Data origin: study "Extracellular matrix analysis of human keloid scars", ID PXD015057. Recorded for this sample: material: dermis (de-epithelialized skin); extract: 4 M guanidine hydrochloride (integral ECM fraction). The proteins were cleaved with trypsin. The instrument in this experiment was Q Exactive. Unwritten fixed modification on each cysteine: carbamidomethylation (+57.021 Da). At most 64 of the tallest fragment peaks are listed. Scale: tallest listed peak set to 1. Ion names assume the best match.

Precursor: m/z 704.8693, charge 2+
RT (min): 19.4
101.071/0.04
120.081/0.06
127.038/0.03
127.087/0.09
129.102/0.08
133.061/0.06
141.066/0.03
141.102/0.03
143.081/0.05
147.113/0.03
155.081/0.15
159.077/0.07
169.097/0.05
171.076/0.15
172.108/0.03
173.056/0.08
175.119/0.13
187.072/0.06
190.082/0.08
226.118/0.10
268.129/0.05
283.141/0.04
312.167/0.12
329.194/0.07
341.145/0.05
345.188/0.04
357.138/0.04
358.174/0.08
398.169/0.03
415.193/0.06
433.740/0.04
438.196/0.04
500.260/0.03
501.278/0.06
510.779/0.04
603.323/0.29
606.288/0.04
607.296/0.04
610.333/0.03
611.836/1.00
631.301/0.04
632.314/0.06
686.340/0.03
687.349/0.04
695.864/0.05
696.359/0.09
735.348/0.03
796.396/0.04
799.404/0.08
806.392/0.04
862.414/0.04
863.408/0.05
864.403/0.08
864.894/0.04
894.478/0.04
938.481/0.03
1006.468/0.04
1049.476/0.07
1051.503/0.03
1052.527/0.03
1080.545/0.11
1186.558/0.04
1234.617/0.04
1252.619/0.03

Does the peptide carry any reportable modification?
No reportable modification.

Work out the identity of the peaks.
175.119 (y1), 329.194 (y3), 500.260 (y5), 799.404 (y8), 611.836 (y12++), 187.072 (b2), 341.145 (b4), 610.333 (b6), 796.396 (b8), 1080.545 (b11), 1234.617 (b13), 312.167 (y3-NH3), 938.481 (y9-NH3), 603.323 (y12-NH3++), 159.077 (a2), 695.864 (p-H2O++), 696.359 (p-NH3++), 127.087 (int PG-CO), 155.081 (int PG)

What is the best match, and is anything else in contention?
GEPGLRGEIGNPGR
Probability: 0.99

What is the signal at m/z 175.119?
Ion: y1. m/z: 175.119. Corresponds to the last residue (R), charge 1+.

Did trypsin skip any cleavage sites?
Number missed: 1, directly after R6.

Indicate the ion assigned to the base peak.
That peak, m/z 611.836, is y12++: the last 12 residues (PGLRGEIGNPGR), charge 2+.